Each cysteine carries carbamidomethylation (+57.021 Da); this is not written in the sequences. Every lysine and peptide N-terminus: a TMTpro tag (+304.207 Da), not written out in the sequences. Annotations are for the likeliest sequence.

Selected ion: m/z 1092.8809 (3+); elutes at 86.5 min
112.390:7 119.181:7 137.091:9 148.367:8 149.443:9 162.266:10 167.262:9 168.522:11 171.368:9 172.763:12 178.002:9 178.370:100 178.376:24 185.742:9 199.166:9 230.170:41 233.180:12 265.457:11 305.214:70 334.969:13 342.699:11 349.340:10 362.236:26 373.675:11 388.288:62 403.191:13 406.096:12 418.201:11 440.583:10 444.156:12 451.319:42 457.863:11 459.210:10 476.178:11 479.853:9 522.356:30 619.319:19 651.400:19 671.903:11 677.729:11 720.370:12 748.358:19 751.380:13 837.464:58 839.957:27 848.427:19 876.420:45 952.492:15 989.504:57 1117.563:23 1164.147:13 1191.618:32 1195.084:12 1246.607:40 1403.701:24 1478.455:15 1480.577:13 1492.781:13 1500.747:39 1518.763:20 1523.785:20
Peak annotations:
- y1, 451.319
- y2, 522.356
- y3, 651.400
- y5, 837.464
- y6, 952.492
- b1, 362.236
- b3, 619.319
- b4, 748.358
- b6, 876.420
- b7, 989.504
- b8, 1117.563
- b9, 1246.607
- b10 2+, 839.957
- y9-H3PO4, 1191.618
- y11-H3PO4, 1403.701
- y12-H3PO4, 1500.747
- a4, 720.370
- a6, 848.427
- PCEG internal, 444.156
- cleaved tag, 305.214
Possible identities:
  GPCEGAIQEKPPDGS[Phospho]LDGEEAK | secure, 99%
Calculated mass: 3275.6203 Da; Matched intensity: 49%; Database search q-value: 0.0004; Species: Mus musculus; Observed mass: 3275.621 Da; Residues whose order the peaks leave open: P2-C3, G5-A6, P11-L16, G18-E19

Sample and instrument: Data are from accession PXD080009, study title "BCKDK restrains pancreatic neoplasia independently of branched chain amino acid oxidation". Sample from Mus musculus. Recorded for this sample: material: pancreas tissue; extract: phosphopeptide enrichment (Fe-NTA). Proteins were digested with trypsin. Fragmentation was carried out by HCD, with Orbitrap Fusion Lumos as the instrument.